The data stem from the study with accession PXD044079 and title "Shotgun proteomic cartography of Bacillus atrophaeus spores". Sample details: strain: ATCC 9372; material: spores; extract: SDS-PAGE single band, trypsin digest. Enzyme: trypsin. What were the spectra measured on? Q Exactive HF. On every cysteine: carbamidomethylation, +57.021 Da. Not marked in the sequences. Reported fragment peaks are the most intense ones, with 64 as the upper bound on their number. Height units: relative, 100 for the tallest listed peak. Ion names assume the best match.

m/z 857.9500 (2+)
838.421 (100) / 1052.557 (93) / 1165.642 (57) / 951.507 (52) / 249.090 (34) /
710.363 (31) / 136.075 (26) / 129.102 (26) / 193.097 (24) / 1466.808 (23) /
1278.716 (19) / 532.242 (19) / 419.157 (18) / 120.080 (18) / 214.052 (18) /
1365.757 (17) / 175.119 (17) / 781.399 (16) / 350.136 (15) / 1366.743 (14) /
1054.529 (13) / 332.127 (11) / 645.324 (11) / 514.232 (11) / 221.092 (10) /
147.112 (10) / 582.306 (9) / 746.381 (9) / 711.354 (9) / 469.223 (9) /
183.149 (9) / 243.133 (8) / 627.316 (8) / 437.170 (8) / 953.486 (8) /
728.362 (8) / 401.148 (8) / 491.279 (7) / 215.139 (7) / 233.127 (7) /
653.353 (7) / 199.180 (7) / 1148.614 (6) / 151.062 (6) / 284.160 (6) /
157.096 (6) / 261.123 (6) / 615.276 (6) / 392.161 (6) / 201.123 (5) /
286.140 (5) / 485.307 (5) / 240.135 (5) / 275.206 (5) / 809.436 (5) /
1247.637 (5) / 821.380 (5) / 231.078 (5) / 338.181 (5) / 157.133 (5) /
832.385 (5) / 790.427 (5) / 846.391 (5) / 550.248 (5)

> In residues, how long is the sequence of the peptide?
Length: 16 residues.

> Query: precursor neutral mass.
1713.885 Da, calculated as (m/z − 1.00728) × 2.

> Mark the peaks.
175.12: y1 +R, 338.18: y2 +Y, 469.22: y3 +M, 582.31: y4 +L, 653.35: y5 +A, 710.36: y6 +G, 781.40: y7 +A, 838.42: y8 +G, 951.51: y9 +L, 1052.56: y10 +T, 1165.64: y11 +L, 1278.72: y12 +L, 1365.76: y13 +S, 1466.81: y14 +T, 249.09: b2 +TM[Oxidation], 350.14: b3 +T, 437.17: b4 +S, 550.25: b5 +L, 1148.61: y11-17, 231.08: b2-18, 286.14: b3-64, 332.13: b3-18, 419.16: b4-18, 532.24: b5-18, 645.32: b6-18, 746.38: b7-18, 221.09: a2, 201.12: int(SL), 215.14: int(LT), 136.08: Imm-Y

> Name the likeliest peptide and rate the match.
1) TM[Oxidation]TSLLTLGAGALMYR - near certain